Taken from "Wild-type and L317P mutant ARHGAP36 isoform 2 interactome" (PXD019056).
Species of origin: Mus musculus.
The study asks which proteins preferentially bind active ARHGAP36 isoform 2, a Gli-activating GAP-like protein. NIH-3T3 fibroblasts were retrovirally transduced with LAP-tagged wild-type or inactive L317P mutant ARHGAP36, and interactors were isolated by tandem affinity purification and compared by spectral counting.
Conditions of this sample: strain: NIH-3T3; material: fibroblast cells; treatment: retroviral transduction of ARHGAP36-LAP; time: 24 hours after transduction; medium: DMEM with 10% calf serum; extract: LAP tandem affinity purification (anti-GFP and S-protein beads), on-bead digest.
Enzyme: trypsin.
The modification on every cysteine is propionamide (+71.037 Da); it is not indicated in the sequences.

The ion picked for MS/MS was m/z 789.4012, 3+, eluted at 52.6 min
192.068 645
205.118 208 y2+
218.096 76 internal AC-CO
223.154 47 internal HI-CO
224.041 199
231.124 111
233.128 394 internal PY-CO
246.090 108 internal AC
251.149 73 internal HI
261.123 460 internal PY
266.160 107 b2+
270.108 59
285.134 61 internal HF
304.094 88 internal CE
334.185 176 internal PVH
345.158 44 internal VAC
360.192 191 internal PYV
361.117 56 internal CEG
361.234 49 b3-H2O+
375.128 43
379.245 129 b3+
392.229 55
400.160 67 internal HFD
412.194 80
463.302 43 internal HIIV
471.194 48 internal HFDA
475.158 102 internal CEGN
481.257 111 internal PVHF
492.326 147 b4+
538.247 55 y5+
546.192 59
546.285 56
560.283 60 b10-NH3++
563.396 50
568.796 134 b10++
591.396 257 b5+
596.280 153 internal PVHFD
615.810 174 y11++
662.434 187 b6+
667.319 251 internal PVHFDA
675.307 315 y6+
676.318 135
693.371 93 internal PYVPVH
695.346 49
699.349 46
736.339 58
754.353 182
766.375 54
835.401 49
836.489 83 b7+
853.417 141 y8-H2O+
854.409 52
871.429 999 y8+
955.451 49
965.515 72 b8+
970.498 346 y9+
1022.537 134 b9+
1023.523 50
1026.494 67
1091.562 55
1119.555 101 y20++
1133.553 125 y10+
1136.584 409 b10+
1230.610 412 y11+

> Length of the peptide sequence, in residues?
21 residues long.

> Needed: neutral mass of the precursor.
With 1.00728 as the proton mass, (m/z − 1.00728) × 3 = 2365.182 Da.

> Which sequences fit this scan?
{"KHIIVACEGNPYVPVHFDASV": 0.99}

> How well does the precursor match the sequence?
Since the calculated m/z is 789.4036, the error works out to -3.0 ppm.

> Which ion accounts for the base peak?
m/z 871.429 is labelled y8+, which refers to the last 8 residues (PVHFDASV), charge 1+.

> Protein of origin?
Ribonuclease pancreatic (RNASE1, P61823, Bos taurus), residues 130 to 150.